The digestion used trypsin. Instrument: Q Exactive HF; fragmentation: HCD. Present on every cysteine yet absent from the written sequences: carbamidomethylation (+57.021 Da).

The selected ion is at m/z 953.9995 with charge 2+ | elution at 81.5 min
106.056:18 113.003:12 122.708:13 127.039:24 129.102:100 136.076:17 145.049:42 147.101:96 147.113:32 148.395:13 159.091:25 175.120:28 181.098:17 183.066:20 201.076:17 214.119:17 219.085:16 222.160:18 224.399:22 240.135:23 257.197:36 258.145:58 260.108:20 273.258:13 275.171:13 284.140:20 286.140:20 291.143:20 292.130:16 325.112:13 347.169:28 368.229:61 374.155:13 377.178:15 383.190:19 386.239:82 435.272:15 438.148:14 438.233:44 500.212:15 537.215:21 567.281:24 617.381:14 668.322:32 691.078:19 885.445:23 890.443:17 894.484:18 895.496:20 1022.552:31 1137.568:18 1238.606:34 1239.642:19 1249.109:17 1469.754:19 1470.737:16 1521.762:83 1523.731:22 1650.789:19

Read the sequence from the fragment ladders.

The neutral mass is 1905.984 Da for the 2+ precursor at m/z 953.9995.

y fragments, read from the C-terminus, starting with one water and one proton (19.018):
y1 147.113: +128.095 = K
y2 275.171: +128.058 = Q
y3 438.233: +163.062 = Y
y4 567.281: +129.048 = E
y5 668.322: +101.041 = T
y7 894.484: +226.162 = tentatively L/I + L/I
y? 1022.552: +128.068 = a gap, perhaps Q, or A + G
y? 1137.568: +115.016 = D
y? 1238.606: +101.038 = T
y? 1650.789: +412.183 = a gap, left open
Between the last y ion and the whole peptide (MH+): 256.20 = tentatively K + K

For the b series, read from the N-terminus and start from a proton (1.007):
b2 257.197: +256.190 = tentatively K + K
b3 386.239: +129.042 = E
b? 885.445: +499.206 = a gap, left open
b? 1469.754: +584.309 = a gap, left open
From the last b ion up to MH+ less water: 419.23 = a gap, left open

The complement of y 1238.606 lies 283.15 from b 386.239: a gap, left open

Result: <256.190>E<283.15>TD<128.068><226.162>TEYQK, incomplete where a mass is shown.

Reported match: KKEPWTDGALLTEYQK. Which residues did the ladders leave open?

Gap 256.190 -> KK (256.190)
Gap 283.15 -> PW (283.132)
Gap 128.068 -> GA (128.059)
Gap 226.162 -> LL (226.168)
Total: 1905.984 Da calculated, 1905.984 Da from the precursor.

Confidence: 99%
Fragment assignments: 129.102: y_1-18, 136.076: imm. Y, 147.113: y_1, 159.091: imm. W, 257.197: b_2, 258.145: y_2-17, 275.171: y_2, 284.140: int(PW), 292.130: int(YQ), 368.229: b_3-18, 386.239: b_3, 438.233: y_3, 500.212: int(PWTD), 567.281: y_4, 668.322: y_5, 885.445: b_7, 894.484: y_7, 1022.552: y_9, 1137.568: y_10, 1238.606: y_11, 1469.754: b_13, 1521.762: y_13, 1650.789: y_14